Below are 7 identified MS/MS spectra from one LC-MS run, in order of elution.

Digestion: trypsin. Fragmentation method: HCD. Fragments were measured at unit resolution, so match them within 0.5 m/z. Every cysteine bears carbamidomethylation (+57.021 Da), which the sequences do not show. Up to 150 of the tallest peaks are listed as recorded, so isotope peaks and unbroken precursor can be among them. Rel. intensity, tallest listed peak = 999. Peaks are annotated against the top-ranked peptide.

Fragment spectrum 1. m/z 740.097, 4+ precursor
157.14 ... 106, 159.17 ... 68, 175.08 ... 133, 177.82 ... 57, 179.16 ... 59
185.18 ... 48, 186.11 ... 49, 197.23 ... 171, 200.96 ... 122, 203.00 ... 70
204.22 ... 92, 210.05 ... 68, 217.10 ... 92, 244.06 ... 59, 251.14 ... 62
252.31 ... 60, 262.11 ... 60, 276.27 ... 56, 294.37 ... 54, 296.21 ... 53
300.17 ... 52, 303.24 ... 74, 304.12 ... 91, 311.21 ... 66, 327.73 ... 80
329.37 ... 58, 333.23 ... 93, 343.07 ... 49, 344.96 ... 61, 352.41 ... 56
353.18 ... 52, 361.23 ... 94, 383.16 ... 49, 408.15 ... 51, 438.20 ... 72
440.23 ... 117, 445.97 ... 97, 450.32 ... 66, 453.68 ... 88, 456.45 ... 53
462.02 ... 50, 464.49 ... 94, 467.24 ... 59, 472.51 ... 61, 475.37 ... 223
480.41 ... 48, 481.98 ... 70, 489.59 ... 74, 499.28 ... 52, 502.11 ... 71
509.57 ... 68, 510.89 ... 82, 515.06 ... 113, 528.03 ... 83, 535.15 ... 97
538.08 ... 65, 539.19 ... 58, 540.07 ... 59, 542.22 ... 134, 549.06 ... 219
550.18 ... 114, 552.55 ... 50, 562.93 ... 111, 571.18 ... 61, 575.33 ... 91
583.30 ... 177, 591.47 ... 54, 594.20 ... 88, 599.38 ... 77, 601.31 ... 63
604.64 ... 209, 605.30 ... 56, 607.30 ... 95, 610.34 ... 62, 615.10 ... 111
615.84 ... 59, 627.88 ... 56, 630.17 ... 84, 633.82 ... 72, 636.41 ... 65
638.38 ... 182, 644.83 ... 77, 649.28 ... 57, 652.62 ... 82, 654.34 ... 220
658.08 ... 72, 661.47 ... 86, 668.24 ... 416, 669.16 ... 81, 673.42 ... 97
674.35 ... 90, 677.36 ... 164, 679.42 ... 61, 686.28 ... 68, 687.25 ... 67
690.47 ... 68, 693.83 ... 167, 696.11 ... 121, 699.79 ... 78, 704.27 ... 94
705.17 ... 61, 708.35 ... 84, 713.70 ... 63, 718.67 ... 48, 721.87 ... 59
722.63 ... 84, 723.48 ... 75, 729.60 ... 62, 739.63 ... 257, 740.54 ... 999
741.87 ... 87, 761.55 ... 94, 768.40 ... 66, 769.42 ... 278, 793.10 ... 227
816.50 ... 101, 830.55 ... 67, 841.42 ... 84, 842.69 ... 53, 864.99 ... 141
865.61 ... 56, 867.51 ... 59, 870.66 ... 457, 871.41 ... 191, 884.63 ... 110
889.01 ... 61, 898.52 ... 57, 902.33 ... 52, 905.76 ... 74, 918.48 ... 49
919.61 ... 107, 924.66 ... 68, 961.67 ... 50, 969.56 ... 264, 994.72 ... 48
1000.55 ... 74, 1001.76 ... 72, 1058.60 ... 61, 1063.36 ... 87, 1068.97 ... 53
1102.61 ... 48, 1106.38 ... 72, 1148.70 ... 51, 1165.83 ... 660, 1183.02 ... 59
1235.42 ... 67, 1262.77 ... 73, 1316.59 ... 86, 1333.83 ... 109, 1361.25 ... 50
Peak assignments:
175.08  y(1)+ +R
303.24  y(2)+ +Q
440.23  y(3)+ +H
654.34  y(5)+ +DV
769.42  y(6)+ +D
870.66  y(7)+ +T
969.56  y(8)+ +V
1165.83  y(10)+ +PV
1333.83  y(12)+ +PA
552.55  y(15)+++ +AYS
673.42  b(7)+
1148.70  y(10)-NH3+
383.16  b(4)-NH3+
157.14  b(2)+ or y(1)-H2O+
Suggested sequence: VGDKDTGPNTGGM(ox)GAYSPAPVVTDDVHQR
Confidence: confident
PTMs: oxidation on M13 | Theoretical neutral mass: 2956.3621 Da | Intensity explained: 18% | Cleavages seen: 11 of 28 | Precursor neutral mass: 2956.359 Da

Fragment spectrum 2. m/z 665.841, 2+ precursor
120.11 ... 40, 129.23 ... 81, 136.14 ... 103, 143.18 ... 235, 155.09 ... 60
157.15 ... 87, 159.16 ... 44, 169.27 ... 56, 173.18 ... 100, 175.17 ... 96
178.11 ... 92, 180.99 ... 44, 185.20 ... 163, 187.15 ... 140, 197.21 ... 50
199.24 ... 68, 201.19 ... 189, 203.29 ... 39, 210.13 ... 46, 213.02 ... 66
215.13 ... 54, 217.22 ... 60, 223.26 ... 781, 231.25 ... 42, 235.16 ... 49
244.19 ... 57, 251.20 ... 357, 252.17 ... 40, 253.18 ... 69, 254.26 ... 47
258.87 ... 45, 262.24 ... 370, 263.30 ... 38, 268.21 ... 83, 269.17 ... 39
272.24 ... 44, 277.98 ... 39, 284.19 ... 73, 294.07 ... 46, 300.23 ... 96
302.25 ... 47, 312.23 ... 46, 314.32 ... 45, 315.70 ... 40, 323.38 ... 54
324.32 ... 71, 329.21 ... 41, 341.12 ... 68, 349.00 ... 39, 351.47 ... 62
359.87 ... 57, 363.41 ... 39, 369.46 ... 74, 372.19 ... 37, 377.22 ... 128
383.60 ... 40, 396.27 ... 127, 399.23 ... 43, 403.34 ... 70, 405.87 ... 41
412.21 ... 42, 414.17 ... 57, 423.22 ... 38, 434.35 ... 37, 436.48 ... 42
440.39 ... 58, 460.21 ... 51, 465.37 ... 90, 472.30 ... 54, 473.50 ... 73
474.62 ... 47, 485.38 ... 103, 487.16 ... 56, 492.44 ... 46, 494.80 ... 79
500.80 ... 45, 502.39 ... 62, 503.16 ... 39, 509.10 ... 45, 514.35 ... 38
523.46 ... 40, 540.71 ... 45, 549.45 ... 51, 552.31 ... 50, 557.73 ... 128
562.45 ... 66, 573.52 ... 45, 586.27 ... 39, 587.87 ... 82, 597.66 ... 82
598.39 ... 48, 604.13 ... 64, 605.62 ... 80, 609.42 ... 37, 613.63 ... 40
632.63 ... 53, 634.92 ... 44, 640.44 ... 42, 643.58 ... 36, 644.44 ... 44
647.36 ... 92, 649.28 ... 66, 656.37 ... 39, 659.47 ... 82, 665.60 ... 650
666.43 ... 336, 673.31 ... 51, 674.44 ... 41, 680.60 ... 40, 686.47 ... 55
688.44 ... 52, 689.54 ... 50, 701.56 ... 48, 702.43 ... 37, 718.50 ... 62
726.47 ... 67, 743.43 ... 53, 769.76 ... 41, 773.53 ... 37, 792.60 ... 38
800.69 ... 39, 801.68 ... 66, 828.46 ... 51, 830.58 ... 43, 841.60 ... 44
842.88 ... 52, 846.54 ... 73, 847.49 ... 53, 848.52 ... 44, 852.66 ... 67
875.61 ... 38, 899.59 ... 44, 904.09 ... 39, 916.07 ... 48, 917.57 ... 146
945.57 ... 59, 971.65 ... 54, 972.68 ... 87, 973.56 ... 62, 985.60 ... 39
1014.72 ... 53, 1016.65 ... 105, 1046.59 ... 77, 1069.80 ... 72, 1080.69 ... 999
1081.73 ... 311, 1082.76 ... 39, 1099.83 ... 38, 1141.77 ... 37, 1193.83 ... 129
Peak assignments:
175.17  y(1)+ +R
262.24  y(2)+ +S
377.22  y(3)+ +D
718.50  y(6)+ +IID
846.54  y(7)+ +Q
917.57  y(8)+ +A
1080.69  y(9)+ +Y
1193.83  y(10)+ +I
597.66  y(10)++
251.20  b(2)+ +HI
485.38  b(4)+ +YA
726.47  b(6)+ +QI
157.15  y(1)-H2O+
244.19  y(2)-H2O+
899.59  y(8)-H2O+
396.27  b(3)-H2O+
223.26  a(2)+
136.14  immonium Y
1081.73  y(9)+ iso1
Suggested sequence: HIYAQIIDDSR
Confidence: confident
PTMs: none | Theoretical neutral mass: 1329.6677 Da | Intensity explained: 33% | Cleavages seen: 9 of 10 | Precursor neutral mass: 1329.667 Da

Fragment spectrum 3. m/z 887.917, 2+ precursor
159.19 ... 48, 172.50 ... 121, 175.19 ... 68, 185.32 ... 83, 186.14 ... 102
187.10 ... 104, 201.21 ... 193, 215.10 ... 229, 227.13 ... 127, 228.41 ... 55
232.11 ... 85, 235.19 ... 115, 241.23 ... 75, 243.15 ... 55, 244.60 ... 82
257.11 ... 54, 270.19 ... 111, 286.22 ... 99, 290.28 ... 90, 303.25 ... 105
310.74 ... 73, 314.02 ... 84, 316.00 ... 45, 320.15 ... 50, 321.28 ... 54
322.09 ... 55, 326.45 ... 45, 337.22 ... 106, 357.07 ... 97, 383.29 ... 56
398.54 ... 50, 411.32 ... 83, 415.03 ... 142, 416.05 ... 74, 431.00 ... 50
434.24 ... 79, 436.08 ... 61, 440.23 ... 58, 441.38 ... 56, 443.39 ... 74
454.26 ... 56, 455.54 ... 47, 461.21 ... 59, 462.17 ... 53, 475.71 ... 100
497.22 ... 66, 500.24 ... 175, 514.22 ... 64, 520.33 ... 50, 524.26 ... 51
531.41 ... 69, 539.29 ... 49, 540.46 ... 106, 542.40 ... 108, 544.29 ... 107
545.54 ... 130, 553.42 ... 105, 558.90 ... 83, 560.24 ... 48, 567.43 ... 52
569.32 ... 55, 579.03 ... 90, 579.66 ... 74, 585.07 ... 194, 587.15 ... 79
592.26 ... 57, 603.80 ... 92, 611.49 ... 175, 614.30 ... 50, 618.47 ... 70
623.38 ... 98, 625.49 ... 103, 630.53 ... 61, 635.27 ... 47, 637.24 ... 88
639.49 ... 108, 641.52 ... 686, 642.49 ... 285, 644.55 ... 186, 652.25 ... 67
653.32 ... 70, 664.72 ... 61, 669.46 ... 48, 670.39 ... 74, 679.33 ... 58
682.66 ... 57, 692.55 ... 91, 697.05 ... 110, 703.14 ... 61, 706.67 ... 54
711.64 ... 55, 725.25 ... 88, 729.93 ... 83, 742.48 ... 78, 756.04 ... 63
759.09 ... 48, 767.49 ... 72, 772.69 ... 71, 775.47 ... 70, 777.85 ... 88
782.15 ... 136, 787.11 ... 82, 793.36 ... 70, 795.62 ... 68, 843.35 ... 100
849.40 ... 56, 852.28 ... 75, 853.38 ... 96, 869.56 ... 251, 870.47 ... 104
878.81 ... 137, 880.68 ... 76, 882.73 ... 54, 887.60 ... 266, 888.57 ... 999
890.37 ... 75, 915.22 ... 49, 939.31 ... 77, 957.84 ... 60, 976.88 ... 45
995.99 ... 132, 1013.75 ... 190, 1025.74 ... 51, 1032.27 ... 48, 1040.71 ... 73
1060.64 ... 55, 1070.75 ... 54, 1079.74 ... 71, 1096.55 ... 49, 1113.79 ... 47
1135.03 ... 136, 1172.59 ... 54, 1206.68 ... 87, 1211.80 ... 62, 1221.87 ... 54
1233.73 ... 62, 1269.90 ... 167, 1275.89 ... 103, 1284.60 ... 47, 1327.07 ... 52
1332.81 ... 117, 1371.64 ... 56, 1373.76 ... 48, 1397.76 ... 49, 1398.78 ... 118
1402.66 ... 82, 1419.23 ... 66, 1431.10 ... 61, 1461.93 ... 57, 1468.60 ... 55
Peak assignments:
175.19  y(1)+ +R
544.29  y(5)+
641.52  y(6)+ +P
1013.75  y(10)+
1275.89  y(12)+ +DM(ox)
1332.81  y(13)+ +G
1461.93  y(14)+ +E
201.21  b(2)+ +AE
443.39  b(4)+ +IE
500.24  b(5)+ +G
286.22  a(3)+
1373.76  a(14)+
642.49  y(6)+ iso1
Suggested sequence: AEIEGDM(ox)GDSLPGLQAR
Confidence: confident
PTMs: oxidation on M7 | Theoretical neutral mass: 1773.8203 Da | Intensity explained: 15% | Cleavages seen: 8 of 16 | Precursor neutral mass: 1773.819 Da

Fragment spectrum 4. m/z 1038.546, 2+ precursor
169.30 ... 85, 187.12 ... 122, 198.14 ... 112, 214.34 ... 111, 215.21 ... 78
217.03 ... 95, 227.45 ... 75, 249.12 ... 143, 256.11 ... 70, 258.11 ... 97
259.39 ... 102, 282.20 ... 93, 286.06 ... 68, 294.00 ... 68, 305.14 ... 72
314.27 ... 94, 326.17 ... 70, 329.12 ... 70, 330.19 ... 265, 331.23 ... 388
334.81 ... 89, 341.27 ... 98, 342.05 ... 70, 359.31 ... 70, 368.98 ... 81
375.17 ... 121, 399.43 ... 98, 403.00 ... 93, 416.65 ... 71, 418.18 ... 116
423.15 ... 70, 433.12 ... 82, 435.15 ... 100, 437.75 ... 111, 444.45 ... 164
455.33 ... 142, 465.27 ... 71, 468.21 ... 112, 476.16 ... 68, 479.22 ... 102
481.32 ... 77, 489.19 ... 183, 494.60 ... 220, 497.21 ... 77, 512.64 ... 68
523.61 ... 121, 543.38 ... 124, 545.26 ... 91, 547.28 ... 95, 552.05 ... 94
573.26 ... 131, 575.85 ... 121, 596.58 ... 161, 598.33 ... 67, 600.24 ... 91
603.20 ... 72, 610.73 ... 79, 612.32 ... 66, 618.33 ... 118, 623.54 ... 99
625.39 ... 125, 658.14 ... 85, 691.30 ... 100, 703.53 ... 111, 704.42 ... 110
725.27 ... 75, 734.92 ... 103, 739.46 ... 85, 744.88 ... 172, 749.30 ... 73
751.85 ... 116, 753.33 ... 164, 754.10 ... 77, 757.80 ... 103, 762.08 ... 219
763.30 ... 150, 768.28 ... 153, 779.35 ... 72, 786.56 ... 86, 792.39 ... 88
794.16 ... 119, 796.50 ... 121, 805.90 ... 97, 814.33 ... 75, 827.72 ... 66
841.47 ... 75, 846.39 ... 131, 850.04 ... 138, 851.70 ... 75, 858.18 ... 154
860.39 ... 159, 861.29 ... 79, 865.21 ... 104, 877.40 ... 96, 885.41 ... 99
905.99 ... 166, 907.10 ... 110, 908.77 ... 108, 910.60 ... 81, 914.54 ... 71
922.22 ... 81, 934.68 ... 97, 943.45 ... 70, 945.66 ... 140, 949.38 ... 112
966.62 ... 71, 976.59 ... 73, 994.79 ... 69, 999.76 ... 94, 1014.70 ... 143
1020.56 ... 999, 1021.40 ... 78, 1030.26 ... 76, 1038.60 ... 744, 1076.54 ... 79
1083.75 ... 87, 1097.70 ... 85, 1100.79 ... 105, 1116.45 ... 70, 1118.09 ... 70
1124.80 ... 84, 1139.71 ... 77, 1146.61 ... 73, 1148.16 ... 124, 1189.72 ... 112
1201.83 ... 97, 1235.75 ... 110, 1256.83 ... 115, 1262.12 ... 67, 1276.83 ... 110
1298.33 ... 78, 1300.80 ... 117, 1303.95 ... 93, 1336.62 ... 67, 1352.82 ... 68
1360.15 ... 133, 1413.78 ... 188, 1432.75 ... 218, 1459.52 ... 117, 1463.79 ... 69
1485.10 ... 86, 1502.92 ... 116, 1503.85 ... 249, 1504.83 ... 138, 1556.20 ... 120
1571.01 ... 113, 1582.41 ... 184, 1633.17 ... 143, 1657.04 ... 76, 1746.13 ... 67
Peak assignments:
359.31  y(3)+ +IVK
827.72  y(8)+
999.76  y(10)+ +AT
1100.79  y(11)+ +T
1201.83  y(12)+ +T
1360.15  y(14)+ +GT
1633.17  y(17)+ +TGD
1746.13  y(18)+ +I
331.23  b(3)+ +TND
444.45  b(4)+ +I
545.26  b(5)+ +T
976.59  b(10)+
198.14  b(2)-H2O+
314.27  b(3)-NH3+
Suggested sequence: TNDITGDGTTTATVLGQAIVK
Confidence: fairly confident
PTMs: none | Theoretical neutral mass: 2075.0746 Da | Intensity explained: 10% | Cleavages seen: 9 of 20 | Precursor neutral mass: 2075.077 Da

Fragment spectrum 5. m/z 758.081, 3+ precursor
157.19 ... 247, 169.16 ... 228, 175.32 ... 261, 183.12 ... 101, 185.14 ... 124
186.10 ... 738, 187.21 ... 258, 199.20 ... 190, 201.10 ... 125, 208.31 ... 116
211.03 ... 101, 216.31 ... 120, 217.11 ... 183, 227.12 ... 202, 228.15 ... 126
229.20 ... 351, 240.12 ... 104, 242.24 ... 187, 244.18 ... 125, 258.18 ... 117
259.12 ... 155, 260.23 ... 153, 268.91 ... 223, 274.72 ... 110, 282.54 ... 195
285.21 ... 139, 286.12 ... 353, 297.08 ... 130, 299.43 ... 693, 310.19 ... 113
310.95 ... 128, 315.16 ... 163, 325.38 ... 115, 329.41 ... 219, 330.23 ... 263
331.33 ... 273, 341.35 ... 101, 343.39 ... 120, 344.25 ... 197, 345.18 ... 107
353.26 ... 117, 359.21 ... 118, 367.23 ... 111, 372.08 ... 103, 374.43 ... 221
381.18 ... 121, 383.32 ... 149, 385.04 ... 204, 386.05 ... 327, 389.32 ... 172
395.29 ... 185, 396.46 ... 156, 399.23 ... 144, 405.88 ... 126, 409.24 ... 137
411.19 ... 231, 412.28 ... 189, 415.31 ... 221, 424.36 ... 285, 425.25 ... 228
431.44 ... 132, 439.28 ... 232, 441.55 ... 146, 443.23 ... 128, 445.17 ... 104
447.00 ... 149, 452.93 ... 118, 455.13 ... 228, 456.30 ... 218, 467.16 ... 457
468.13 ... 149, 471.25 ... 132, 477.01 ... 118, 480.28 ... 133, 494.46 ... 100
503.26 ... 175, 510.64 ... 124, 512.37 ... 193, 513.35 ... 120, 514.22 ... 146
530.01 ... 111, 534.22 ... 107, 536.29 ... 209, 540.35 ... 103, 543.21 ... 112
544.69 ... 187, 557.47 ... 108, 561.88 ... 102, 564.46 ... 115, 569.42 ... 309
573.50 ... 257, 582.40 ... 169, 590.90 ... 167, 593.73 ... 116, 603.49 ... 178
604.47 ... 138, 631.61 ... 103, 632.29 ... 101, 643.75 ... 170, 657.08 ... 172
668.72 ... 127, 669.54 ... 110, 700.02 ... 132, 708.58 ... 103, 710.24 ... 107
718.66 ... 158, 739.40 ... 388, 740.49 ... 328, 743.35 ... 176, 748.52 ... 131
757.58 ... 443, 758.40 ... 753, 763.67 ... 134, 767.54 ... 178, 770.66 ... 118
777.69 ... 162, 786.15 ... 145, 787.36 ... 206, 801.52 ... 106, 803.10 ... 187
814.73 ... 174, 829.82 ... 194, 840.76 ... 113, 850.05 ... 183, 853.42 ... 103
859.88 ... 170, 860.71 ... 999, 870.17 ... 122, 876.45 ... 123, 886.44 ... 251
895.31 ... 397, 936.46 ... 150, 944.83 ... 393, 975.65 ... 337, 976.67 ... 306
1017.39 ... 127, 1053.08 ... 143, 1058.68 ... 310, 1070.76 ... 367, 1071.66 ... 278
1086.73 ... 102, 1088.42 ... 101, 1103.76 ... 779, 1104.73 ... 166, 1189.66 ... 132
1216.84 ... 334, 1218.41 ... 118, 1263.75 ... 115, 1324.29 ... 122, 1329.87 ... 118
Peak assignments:
803.10  y(14)++
895.31  y(16)++ +AI
944.83  y(17)++ +V
1058.68  y(19)++ +EV
157.19  b(2)+ +GV
286.12  b(3)+ +E
367.23  b(4)-H2O+
258.18  a(3)+
739.40  b(14)++ or y(20)+++
Suggested sequence: GVEVVAINDLTDNHTLAHLLK
Confidence: confident
PTMs: none | Theoretical neutral mass: 2271.2223 Da | Intensity explained: 9% | Cleavages seen: 5 of 20 | Precursor neutral mass: 2271.221 Da

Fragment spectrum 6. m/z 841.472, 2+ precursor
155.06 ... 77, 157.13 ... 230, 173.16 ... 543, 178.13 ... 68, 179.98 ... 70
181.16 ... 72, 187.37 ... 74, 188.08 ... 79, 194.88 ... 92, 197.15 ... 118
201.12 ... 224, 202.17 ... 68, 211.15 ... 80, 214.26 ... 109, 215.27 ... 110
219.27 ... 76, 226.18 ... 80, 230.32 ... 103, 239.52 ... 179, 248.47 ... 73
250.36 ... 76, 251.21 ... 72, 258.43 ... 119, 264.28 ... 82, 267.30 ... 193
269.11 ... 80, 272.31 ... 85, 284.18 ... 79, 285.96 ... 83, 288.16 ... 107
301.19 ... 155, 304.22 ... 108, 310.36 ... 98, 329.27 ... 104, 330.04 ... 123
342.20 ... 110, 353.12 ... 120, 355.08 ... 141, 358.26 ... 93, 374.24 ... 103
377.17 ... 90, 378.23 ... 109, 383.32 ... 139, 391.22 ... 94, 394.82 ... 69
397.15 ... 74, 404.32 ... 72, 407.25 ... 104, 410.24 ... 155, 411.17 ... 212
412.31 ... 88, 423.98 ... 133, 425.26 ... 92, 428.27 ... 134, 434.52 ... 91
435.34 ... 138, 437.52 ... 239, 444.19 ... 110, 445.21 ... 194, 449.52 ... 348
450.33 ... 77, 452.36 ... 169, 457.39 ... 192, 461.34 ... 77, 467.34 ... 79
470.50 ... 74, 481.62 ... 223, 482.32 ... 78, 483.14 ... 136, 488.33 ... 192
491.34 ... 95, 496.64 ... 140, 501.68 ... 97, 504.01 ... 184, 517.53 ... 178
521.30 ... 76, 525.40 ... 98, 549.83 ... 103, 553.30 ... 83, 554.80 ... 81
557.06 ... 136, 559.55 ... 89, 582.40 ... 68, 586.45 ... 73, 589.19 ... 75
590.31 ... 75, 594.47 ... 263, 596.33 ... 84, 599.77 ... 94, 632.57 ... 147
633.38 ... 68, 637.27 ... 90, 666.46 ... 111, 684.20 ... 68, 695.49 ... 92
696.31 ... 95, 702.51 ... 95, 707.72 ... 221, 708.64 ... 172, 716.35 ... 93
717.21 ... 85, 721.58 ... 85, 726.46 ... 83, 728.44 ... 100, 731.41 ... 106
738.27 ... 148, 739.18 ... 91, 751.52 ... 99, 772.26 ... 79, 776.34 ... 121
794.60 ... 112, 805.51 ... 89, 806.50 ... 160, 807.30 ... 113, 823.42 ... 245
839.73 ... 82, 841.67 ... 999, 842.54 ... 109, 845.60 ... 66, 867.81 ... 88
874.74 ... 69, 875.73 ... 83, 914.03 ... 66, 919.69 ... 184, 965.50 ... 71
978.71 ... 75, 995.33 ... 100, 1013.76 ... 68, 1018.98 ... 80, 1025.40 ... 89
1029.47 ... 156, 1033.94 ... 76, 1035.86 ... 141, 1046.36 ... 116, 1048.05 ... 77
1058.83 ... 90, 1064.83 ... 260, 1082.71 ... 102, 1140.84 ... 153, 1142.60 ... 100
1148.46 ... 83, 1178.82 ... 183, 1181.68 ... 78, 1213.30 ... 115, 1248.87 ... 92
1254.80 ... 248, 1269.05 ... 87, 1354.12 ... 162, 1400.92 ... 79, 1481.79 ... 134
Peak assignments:
845.60  y(7)+
1140.84  y(10)+ +PVV
1254.80  y(11)+ +N
173.16  b(2)+ +TA
230.32  b(3)+ +G
329.27  b(4)+ +V
428.27  b(5)+ +V
1178.82  b(12)+
410.24  b(5)-H2O+
525.40  b(6)-NH3+
301.19  a(4)+
Suggested sequence: TAGVVNPVVLLDEIDK
Confidence: fairly confident
PTMs: none | Theoretical neutral mass: 1680.9298 Da | Intensity explained: 11% | Cleavages seen: 7 of 15 | Precursor neutral mass: 1680.929 Da

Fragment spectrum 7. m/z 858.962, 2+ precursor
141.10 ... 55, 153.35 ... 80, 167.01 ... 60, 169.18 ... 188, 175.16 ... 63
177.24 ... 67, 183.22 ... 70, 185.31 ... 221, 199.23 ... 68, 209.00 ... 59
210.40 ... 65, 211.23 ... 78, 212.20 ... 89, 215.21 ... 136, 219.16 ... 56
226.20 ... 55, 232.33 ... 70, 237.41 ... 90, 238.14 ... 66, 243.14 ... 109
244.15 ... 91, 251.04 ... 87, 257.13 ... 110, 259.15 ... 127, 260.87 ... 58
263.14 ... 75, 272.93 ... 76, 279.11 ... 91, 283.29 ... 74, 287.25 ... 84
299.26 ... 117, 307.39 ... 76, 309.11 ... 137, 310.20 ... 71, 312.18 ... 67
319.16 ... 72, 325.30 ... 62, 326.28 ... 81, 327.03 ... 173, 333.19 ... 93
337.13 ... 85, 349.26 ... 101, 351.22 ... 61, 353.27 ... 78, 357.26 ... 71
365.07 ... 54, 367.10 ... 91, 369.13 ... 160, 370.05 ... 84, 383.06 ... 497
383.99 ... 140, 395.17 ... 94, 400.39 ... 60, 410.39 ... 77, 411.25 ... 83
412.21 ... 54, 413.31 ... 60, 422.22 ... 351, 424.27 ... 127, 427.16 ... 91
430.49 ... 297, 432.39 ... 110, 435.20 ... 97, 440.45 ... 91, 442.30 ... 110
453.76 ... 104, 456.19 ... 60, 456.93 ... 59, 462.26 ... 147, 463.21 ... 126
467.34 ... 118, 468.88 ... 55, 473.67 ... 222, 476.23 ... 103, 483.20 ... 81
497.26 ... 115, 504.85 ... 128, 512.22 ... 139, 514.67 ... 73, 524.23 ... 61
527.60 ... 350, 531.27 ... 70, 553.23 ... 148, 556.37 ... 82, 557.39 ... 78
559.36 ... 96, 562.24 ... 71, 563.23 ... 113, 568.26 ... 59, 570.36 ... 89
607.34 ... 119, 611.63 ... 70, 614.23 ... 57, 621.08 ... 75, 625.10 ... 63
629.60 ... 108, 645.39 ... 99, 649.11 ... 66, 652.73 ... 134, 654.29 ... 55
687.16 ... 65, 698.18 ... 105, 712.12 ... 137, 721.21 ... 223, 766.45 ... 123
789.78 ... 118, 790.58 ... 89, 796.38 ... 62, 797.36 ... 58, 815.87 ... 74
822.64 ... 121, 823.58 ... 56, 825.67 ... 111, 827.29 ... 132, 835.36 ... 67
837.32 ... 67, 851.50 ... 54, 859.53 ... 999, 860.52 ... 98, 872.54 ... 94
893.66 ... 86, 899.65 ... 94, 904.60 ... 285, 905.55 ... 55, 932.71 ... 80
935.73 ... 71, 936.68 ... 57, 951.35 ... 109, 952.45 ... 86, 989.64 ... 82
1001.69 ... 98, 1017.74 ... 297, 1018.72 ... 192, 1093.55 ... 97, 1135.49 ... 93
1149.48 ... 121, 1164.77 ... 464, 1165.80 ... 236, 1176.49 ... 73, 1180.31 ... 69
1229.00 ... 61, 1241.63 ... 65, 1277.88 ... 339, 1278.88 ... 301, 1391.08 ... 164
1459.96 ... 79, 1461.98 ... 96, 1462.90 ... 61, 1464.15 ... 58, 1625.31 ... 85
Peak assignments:
175.16  y(1)+ +R
232.33  y(2)+ +G
432.39  y(4)+ +SI
904.60  y(8)+
1017.74  y(9)+ +I
1164.77  y(10)+ +F
1277.88  y(11)+ +I
1391.08  y(12)+ +I
1461.98  y(13)+ +A
440.45  b(5)+
299.26  a(4)+
905.55  y(8)+ iso1
1018.72  y(9)+ iso1
1165.80  y(10)+ iso1
1278.88  y(11)+ iso1
1462.90  y(13)+ iso1
Suggested sequence: SAPAIIFIDEIDSIGR
Confidence: confident
PTMs: none | Theoretical neutral mass: 1715.9094 Da | Intensity explained: 17% | Cleavages seen: 9 of 15 | Precursor neutral mass: 1715.909 Da